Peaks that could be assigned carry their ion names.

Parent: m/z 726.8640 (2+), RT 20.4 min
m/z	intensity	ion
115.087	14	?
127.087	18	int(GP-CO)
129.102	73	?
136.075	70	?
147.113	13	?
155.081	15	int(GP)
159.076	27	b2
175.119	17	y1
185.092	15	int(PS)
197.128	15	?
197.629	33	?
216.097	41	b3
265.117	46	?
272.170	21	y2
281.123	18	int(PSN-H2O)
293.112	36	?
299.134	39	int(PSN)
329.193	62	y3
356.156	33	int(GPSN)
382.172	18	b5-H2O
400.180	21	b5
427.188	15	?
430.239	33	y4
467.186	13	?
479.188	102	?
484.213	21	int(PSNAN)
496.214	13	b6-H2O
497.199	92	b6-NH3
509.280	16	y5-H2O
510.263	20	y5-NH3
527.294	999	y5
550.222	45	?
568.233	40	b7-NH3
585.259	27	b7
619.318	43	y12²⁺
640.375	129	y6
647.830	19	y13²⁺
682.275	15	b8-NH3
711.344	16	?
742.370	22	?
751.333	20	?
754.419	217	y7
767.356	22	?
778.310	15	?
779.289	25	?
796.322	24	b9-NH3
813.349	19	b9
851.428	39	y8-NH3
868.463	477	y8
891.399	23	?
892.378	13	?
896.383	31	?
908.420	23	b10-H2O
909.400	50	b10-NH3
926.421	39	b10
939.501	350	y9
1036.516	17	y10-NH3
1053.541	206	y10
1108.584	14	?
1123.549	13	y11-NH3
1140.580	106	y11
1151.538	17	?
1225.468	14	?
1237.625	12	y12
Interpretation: TGGPSNANNIPTGPR, high
Formula: C59H97N21O22
Error: +1.2 ppm
Explained intensity: 83%
Bonds covered: 13 of 14
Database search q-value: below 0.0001
Neutral mass: 1451.713 Da
Residues the ladder does not order: T1-G2

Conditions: The sample was taken from Sordaria macrospora. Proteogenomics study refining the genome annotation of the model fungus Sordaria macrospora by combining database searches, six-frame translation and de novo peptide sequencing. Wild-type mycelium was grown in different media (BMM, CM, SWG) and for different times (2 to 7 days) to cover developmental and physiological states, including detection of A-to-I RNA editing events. Digestion was done with trypsin.